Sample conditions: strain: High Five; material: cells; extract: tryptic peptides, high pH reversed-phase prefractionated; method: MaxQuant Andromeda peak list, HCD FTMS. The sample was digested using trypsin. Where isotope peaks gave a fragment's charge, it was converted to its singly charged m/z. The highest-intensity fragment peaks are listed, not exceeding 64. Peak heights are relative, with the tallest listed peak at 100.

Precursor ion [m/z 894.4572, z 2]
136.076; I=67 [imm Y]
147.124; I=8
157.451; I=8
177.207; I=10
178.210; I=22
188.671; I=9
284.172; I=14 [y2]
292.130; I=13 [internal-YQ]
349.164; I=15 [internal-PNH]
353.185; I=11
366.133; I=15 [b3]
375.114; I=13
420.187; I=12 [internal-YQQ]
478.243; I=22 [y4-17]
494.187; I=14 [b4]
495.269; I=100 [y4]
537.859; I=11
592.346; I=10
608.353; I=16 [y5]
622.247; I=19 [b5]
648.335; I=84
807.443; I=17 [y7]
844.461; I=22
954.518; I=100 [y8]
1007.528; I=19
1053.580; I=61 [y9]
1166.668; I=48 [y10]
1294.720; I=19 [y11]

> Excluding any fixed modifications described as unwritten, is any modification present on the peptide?
None.

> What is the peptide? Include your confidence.
SDYQQLVFQALPNHK
Probability correct: 0.99
Competing matches: none in contention

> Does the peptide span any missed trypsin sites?
No missed cleavages.